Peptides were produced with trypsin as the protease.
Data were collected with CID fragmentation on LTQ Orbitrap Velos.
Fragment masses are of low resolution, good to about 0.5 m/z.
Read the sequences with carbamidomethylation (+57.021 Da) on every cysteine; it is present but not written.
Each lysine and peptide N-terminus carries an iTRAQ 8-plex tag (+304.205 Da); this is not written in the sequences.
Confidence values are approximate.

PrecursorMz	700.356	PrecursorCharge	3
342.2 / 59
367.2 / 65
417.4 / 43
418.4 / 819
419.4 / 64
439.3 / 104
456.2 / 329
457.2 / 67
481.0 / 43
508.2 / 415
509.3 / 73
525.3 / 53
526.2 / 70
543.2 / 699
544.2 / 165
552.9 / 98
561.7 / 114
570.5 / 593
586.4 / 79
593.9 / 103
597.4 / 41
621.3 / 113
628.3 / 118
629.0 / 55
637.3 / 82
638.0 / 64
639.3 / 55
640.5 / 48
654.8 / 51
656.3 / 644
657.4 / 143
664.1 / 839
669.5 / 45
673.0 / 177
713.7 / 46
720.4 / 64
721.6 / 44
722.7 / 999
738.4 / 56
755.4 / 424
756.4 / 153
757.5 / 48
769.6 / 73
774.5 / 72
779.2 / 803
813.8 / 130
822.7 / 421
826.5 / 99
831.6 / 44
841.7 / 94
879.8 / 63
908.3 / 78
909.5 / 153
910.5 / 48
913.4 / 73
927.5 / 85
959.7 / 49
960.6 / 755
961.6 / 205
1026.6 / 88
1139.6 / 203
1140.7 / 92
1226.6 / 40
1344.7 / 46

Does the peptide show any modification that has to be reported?
No, there is none to report.

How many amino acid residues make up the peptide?
It has 18 residues.

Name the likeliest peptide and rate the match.
LPATSGEPESAVISNGEH
Probability: 99%

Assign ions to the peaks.
342.2  y3
418.4  b1
419.4  b1 isotope
439.3  y4-NH3
456.2  y4
525.3  y5-H2O
526.2  y5-NH3
543.2  y5
544.2  y5 isotope
570.5  y11 2+
586.4  b3
593.9  b9 2+
628.3  b10-H2O 2+
637.3  b10 2+
639.3  y6-NH3
656.3  y6
657.4  y6 isotope
669.5  b4-H2O
673.0  b11 2+
722.7  b12 2+
738.4  y7-NH3
755.4  y7
774.5  b5
779.2  b13 2+
813.8  b14-H2O 2+
822.7  b14 2+
826.5  y8
831.6  b6
841.7  y17 2+
913.4  y9
960.6  b7
961.6  b7 isotope
1139.6  y11
1140.7  y11 isotope
1344.7  b11

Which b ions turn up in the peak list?
b1, b3, b5, b6, b7, b9, b10, b11, b12, b13 and b14.